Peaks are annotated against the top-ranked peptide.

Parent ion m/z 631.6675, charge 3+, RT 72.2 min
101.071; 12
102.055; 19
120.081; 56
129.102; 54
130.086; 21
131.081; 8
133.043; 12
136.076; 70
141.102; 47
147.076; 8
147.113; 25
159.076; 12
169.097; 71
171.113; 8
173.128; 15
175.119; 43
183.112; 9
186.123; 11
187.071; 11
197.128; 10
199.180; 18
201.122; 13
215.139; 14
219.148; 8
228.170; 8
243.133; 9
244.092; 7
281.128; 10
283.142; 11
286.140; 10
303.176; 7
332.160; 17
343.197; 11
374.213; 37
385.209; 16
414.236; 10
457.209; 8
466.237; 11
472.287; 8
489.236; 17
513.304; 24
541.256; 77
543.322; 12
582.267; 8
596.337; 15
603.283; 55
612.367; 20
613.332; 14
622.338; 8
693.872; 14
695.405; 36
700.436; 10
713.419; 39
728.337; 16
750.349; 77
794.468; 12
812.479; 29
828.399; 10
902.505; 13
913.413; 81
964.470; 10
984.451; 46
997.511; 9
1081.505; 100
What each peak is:
- y9, 1081.51
- y7, 913.41
- y9++, 541.26
- y6, 750.35
- int. PA, 169.10
- Imm-Y, 136.08
- Imm-F, 120.08
- y5, 603.28
- int. PA-CO, 141.10
- y8, 984.45
- y1, 175.12
- b7, 713.42
- y3, 374.21
- b7-H2O, 695.41
- b8, 812.48
- b5, 513.30
- b6, 612.37
- y4, 489.24
- int. PAY, 332.16
- int. DAVV, 385.21
- int. VT-CO, 173.13
- b13-H2O++, 693.87
- int. VT, 201.12
- int. DA-CO, 159.08
- Imm-Q, 101.07
- b8-H2O, 794.47
- int. DA, 187.07
- b3, 343.20
- int. DAV, 286.14
- int. VP, 197.13
- b4, 414.24
- int. VT-H2O, 183.11
- b2, 228.17
- int. AV, 171.11
- y7++, 457.21
- y2, 303.18
Peptide matches:
  VKDAVVTVPAYFNDAQR (99%)
Modified residues: none | Molecular formula: C85H133N23O26 | Theoretical neutral mass: 1891.9792 Da | Mass error: +0.8 ppm | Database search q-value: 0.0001 | Neutral mass: 1891.981 Da

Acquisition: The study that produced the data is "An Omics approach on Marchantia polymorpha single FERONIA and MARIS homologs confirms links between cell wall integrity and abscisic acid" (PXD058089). The sample is from Marchantia polymorpha. Experimental condition: run type: fraction series; material: thallus with rhizoids; pooled conditions: Tak-1, Tak-2, Mpfer-1, Mpmri-1; extract: strong cation exchange fractionation; fraction: SCX fraction 7. Peptides were produced with trypsin as the protease. For these measurements the instrument was Q Exactive Plus and fragmentation was done by HCD.